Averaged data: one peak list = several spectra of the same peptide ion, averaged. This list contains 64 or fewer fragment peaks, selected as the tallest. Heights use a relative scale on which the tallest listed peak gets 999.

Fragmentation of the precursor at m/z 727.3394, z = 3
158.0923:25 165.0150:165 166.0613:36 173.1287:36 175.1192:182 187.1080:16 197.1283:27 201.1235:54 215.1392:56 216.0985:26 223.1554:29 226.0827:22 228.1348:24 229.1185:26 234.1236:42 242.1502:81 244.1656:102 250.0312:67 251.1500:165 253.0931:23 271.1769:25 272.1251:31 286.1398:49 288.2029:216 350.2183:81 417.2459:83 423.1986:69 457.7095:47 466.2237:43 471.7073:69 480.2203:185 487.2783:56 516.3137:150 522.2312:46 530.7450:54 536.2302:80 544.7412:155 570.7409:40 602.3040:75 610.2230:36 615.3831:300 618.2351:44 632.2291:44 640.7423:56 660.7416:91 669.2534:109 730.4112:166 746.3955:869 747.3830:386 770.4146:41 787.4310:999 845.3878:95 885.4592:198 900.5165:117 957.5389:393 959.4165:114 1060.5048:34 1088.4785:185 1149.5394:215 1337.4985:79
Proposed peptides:
#1 LHVHDENNEC(+31.99)GIGDVVEIR | confident
PTMs: dioxidation on C10; Molecular formula: C89H142N28O34S; Calculated mass: 2178.9964 Da; Cleavages seen: 16 of 18; Protein match: Small ribosomal subunit protein uS17 (rpsQ, P0AG63); Position in protein: 44-62; Organism: Escherichia coli; Order not shown by the fragments: L1-H2, E6-N7
Marked peaks: 175.1192 -> y1 +R, 288.2029 -> y2 +I, 417.2459 -> y3 +E, 516.3137 -> y4 +V, 615.3831 -> y5 +V, 730.4112 -> y6 +D, 787.4310 -> y7 +G, 900.5165 -> y8 +I, 957.5389 -> y9 +G, 251.1500 -> b2 +LH, 350.2183 -> b3 +V, 487.2783 -> b4 +H, 602.3040 -> b5 +D, 845.3878 -> b7 +EN, 423.1986 -> b7^2, 480.2203 -> b8^2 +N, 1088.4785 -> b9 +E, 544.7412 -> b9^2, 158.0923 -> y1-NH3, 271.1769 -> y2-NH3, 471.7073 -> b8-NH3^2, 536.2302 -> b9-NH3^2, 223.1554 -> a2, 201.1235 -> int. VE-CO, 228.1348 -> int. GIG, 229.1185 -> int. VE, 253.0931 -> int. HD, 272.1251 -> int. GDV, 286.1398 -> int. IGD

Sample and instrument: Taxon: Escherichia coli. Method used for fragmentation: HCD.